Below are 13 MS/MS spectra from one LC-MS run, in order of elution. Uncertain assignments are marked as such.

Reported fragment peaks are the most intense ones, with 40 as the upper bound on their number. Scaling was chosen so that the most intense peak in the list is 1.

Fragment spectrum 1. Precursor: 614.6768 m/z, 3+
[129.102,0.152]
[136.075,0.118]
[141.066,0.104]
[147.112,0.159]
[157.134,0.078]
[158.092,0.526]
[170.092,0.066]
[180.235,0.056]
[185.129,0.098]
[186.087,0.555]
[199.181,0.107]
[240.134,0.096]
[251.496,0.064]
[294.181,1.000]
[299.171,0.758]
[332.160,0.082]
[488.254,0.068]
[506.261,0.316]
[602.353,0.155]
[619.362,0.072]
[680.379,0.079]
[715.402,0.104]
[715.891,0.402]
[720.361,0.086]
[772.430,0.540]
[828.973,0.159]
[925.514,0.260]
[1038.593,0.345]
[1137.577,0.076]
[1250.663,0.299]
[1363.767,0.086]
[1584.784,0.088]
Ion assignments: y2 at 294.181, b3 at 299.171, b2 at 186.087, y14(2+) at 772.430, a2 at 158.092, y13(2+) at 715.891, y4 at 506.261, y1 at 147.112, y15(2+) at 828.973, y1-18 at 129.102, int. AI at 185.129, y12(2+) at 680.379, int. AI-28 at 157.134, y4-18 at 488.254
Matches: {"NAIIATGSRPIELPN(+0.98)FK": "good, 90%"}

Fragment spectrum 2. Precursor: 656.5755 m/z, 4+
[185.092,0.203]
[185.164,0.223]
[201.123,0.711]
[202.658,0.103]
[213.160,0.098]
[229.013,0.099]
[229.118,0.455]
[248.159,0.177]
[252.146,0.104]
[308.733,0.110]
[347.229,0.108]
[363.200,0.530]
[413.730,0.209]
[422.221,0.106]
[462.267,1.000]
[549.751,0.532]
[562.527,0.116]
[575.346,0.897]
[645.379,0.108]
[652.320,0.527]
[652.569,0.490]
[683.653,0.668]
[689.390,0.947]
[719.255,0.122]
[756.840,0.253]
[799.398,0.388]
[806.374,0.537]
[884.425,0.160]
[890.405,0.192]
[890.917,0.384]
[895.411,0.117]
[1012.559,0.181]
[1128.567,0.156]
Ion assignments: y4 at 462.267, y6 at 689.390, y5 at 575.346, int. VT at 201.123, b19(3+) at 683.653, b15(2+) at 806.374, b10(2+) at 549.751, y3 at 363.200, prec-17(4+) at 652.320, prec-17(4+)+i at 652.569, int. EV at 229.118, b17-17(2+) at 890.917, b14(2+) at 756.840, int. IV-28 at 185.164, y7(2+) at 413.730, y9 at 1012.559, int. IV at 213.160
Matches: {"DLINAGANYKDAEVVVSHNIVTSR, carrying a calcium ion in place of two protons (+37.947 Da) at an undetermined site": "tentative, 40%"}

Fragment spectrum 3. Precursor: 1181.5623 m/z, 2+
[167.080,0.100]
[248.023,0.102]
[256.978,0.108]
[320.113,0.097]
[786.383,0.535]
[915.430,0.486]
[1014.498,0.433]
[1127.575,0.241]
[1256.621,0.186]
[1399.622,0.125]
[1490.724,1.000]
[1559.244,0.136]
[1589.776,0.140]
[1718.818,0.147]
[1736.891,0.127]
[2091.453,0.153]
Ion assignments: y14 at 1490.724, y8 at 786.383, y9 at 915.430, y10 at 1014.498, y11 at 1127.575, y12 at 1256.621, y16 at 1718.818, y15 at 1589.776
Matches: {"SLEEGQEVSFEIVEGNRGPQAS": "good, 90%"}

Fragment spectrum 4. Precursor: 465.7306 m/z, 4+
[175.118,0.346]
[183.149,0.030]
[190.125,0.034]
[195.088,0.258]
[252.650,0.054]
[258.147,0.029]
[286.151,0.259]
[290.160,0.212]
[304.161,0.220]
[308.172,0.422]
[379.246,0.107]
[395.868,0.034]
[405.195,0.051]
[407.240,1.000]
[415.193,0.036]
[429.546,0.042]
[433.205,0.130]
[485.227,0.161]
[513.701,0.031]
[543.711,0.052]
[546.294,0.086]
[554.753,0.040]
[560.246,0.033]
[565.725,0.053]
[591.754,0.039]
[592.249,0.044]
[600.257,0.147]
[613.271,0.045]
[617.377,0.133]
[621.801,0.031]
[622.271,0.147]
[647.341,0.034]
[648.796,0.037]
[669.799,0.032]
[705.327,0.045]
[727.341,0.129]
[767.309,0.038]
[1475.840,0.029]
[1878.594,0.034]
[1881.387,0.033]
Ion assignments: b4 at 407.240, b3 at 308.172, y1 at 175.118, y2-18 at 286.151, b2 at 195.088, y2 at 304.161, b3-18 at 290.160, y10(2+) at 622.271, b6 at 617.377, y3 at 433.205, y12(2+) at 727.341, a4 at 379.246, y4 at 546.294, b5(2+) at 252.650, y9(2+) at 565.725, y10-18(2+) at 613.271, y3-18 at 415.193, y5 at 647.341, y11-18(2+) at 669.799
Matches: {"HGIVPIIC(+57.02)VGETLEER, carrying a calcium ion in place of two protons (+37.947 Da) at an undetermined site": "good, 90%"}

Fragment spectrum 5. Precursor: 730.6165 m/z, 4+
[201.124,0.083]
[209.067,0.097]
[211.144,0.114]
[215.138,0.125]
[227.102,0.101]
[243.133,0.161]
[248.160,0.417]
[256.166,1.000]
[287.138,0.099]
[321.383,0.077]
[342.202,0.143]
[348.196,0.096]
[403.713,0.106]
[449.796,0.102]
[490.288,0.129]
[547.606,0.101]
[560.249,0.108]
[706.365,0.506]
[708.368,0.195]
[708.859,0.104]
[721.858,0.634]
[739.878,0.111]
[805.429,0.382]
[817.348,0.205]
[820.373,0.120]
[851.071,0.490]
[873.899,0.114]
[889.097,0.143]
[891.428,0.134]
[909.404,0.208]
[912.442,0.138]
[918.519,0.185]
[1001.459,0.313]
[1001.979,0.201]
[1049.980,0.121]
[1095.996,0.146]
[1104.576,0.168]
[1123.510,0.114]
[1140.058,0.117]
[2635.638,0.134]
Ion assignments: b3 at 256.166, y6 at 706.365, y25(3+) at 851.071, y2 at 248.160, y7 at 805.429, b21(2+) at 1001.459, y8 at 918.519, y10 at 1104.576, int. EL at 243.133, int. ELV at 342.202, y27(3+) at 912.442, y4 at 490.288, int. IT at 215.138, int. GGTA at 287.138
Matches: {"ALAIGGTAVGTGINAHPEFGELVSEEITK with a calcium ion in place of two protons (+37.947 Da) (unlocalised)": "tentative, 40%"}

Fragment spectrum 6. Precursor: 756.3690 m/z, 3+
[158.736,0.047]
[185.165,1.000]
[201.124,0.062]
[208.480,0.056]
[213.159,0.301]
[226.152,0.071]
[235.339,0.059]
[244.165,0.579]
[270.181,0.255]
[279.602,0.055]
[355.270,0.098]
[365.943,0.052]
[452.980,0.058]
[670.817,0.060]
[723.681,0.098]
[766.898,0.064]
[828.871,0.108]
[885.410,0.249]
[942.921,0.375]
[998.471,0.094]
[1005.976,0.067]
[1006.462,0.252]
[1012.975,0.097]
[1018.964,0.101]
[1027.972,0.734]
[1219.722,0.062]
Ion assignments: a2 at 185.165, y20(2+) at 1027.972, y2 at 244.165, y18(2+) at 942.921, b2 at 213.159, b3 at 270.181, y17(2+) at 885.410, y16(2+) at 828.871, y20-18(2+) at 1018.964
Matches: {"VIGIDLGTTNSC(+57.02)VAVLEGGEPK and a calcium ion in place of two protons (+37.947 Da), position not fixed by the fragments": "tentative, 40%"}

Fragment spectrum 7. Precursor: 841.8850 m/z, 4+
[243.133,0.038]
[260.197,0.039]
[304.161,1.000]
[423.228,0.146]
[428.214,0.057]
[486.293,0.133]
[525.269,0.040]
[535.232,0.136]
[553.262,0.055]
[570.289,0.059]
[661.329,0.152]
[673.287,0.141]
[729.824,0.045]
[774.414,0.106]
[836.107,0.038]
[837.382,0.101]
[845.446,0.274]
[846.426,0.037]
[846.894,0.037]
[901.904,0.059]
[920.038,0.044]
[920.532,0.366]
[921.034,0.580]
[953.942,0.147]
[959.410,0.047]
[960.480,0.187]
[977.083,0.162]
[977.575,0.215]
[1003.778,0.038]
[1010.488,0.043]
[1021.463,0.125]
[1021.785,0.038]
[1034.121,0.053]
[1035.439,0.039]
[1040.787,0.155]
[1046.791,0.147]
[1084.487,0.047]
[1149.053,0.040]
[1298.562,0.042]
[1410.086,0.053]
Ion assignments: y2 at 304.161, y7 at 845.446, y8 at 960.480, y5 at 661.329, y16(2+) at 953.942, y26(3+) at 1046.791, y7(2+) at 423.228, y6 at 774.414, prec-18(4+) at 837.382, y15-17(2+) at 901.904, int. IENA at 428.214, y27(3+) at 1084.487, y17(2+) at 1010.488, y21(2+) at 1298.562, y25(3+) at 1003.778, int. IE at 243.133
Matches: {"IIENADIFDFELSQEDMDKIDALNKDER plus a calcium ion in place of two protons (+37.947 Da), site not determined": "tentative, 40%"}

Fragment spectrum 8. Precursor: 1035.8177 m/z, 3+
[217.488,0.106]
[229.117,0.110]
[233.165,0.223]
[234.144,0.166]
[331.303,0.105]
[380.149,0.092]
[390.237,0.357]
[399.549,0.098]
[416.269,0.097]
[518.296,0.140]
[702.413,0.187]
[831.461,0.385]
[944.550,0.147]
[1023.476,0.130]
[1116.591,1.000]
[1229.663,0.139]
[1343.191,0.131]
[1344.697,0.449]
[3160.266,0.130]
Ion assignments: y11 at 1116.591, y13 at 1344.697, y8 at 831.461, y4 at 390.237, a2 at 233.165, y7 at 702.413, y2 at 234.144, y9 at 944.550, y5 at 518.296, y12 at 1229.663, int. ID at 229.117
Matches: {"IFSDMMQGKEYDDSIDLGDIEALQGVSK isolated at M+1": "good, 85%"}

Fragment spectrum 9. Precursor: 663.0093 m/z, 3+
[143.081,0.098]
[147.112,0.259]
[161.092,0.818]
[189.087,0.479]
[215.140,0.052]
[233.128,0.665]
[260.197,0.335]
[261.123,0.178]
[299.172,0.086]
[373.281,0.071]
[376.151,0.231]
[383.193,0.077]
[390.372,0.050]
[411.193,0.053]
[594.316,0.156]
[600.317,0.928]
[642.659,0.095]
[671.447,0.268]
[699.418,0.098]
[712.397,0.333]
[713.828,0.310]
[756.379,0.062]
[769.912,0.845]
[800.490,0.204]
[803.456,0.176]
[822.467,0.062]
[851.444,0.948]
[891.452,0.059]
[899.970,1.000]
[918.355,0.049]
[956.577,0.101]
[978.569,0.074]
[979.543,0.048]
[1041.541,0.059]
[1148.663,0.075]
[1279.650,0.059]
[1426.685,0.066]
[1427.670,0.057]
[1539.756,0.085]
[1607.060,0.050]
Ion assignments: nothing assigned
Matches: no peptide assigned

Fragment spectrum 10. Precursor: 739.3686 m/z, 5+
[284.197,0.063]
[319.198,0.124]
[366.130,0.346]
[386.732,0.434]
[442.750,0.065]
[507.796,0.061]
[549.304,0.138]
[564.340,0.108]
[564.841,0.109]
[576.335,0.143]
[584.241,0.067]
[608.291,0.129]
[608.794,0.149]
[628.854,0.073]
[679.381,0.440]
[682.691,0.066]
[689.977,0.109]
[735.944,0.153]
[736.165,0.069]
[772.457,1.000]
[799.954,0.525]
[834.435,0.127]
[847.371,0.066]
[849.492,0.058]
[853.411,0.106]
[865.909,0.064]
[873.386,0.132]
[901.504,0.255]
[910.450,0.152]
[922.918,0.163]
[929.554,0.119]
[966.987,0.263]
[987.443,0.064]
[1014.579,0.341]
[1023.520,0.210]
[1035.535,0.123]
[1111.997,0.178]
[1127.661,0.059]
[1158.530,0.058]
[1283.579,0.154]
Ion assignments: y7 at 772.457, y15(2+) at 799.954, y12(2+) at 679.381, y7(2+) at 386.732, b3 at 366.130, y9 at 1014.579, y8 at 901.504, b21(2+) at 1111.997, b24(2+) at 1283.579, y5 at 576.335, y3 at 319.198, y10(2+)+i at 564.841, y10(2+) at 564.340, y11(2+) at 628.854, b5 at 584.241, y9(2+) at 507.796, y10 at 1127.661, y16(2+) at 849.492
Matches: {"SYDFAQSVATDEVLKSDTVGAITEILEPVKETAK with a calcium ion in place of two protons (+37.947 Da) (unlocalised)": "tentative, 40%"}

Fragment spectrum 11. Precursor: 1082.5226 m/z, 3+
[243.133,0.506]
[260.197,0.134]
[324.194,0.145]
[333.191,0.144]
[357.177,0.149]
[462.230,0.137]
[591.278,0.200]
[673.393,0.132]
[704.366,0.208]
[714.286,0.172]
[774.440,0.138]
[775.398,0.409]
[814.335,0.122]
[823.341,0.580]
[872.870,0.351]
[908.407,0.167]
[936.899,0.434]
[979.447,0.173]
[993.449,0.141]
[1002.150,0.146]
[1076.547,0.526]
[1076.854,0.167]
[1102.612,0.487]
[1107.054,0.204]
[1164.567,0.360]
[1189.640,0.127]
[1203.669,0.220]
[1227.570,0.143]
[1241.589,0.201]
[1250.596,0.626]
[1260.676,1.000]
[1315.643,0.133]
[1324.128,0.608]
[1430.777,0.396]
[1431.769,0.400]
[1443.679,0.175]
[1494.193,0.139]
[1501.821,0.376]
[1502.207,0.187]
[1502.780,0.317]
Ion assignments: y14 at 1260.676, y26(2+) at 1250.596, y27(2+) at 1324.128, b2 at 243.133, y12 at 1102.612, y16+i at 1431.769, y16 at 1430.777, y17 at 1501.821, y24(2+) at 1164.567, y13 at 1203.669, y23(2+) at 1107.054, y26-18(2+) at 1241.589, y30(2+) at 1502.207, y29-18(2+) at 1443.679, prec-17(3+) at 1076.854, int. VEQ at 357.177, b3-18 at 324.194, y8 at 774.440, y2 at 260.197, y7 at 673.393
Matches: {"EIVEQFGDDQLDAFVAGIGTGGTITGAGEVLK + a calcium ion in place of two protons (+37.947 Da) (site open)": "tentative, 40%"}

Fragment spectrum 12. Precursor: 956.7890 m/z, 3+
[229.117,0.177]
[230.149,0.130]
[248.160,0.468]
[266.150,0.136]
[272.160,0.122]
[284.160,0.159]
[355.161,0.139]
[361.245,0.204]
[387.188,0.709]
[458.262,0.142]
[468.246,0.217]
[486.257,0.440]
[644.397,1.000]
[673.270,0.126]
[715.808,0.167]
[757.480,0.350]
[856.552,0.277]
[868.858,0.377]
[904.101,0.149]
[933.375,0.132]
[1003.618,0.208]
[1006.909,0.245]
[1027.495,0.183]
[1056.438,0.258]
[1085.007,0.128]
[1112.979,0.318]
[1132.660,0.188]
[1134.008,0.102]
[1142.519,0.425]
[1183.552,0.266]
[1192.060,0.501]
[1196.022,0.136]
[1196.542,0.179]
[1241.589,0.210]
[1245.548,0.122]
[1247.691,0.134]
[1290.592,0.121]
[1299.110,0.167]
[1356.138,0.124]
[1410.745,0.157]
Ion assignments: y6 at 644.397, b4 at 387.188, y21(2+) at 1192.060, y2 at 248.160, b5 at 486.257, y20(2+) at 1142.519, y7 at 757.480, y8 at 856.552, y21-17(2+) at 1183.552, b5-18 at 468.246, y22(2+) at 1241.589, y9 at 1003.618, y3 at 361.245, y10 at 1132.660, int. LD at 229.117, y23(2+) at 1299.110, int. PSV at 284.160, y12 at 1410.745, y24(3+) at 904.101, a5 at 458.262, int. PSV-18 at 266.150, y11 at 1247.691, y2-18 at 230.149, y19(2+) at 1085.007, b3 at 272.160, y23-17(2+) at 1290.592, y20-17(2+) at 1134.008
Matches: {"SALDVVDDSYANGIYDEFVIPSVITK and a calcium ion in place of two protons (+37.947 Da), position not fixed by the fragments": "good, 90%"}

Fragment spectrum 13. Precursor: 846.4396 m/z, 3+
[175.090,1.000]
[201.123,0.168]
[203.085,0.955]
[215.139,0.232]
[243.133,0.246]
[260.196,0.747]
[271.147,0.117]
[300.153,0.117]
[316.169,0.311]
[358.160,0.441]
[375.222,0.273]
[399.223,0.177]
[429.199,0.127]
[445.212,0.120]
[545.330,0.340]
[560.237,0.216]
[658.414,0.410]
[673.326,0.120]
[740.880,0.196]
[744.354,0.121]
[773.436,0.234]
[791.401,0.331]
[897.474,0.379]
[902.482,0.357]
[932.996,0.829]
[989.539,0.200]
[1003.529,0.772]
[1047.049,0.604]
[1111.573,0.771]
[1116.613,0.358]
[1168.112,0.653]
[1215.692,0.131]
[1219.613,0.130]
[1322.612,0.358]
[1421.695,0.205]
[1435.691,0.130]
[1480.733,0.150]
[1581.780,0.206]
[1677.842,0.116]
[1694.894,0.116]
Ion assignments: a2 at 175.090, b2 at 203.085, y18(2+) at 932.996, y9 at 1003.529, y21(2+) at 1111.573, y2 at 260.196, y22(2+) at 1168.112, y20(2+) at 1047.049, int. LED at 358.160, y6 at 658.414, y17(2+) at 897.474, y10 at 1116.613, b13 at 1322.612, y8 at 902.482, y5 at 545.330, y15(2+) at 791.401, b3 at 316.169, y3 at 375.222, int. LE at 243.133, y7 at 773.436, int. LT at 215.139, b5 at 560.237, y15 at 1581.780, b14 at 1421.695, y19(2+) at 989.539, y14(2+) at 740.880, int. DIAV at 399.223, y14 at 1480.733, y11 at 1215.692, int. EDIA at 429.199, b7 at 744.354, b6 at 673.326, b4 at 445.212, int. DIA at 300.153, y16-17 at 1677.842, y16 at 1694.894
Matches: {"AMLEDIAVLTGGEVITEDLGLDLK with a sodium ion in place of a proton (+21.982 Da) (unlocalised)": "good, 90%"}

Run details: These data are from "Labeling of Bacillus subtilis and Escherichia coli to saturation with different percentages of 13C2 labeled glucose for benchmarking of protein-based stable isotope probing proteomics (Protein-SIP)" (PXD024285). Species in the dataset: Escherichia coli and Bacillus subtilis subsp. subtilis 6051-HGW. Cell pellets lysed in SDS/DTT buffer at 95 °C, FASP tryptic digestion; 400-800 ng peptides on C18 precolumn and 50 cm PepMap C18 column, 140 min gradient, Q Exactive Plus, MS1 resolution 70,000, data-dependent MS/MS. Recorded for this sample: strain: ATCC 6051; material: cells; medium: Bacillus minimal medium with glucose; treatment: glucose-2-13C labeling; dose: 0% 13C2 glucose (natural abundance). Digestion protease: trypsin. Fragmentation: HCD; instrument: Q Exactive Plus.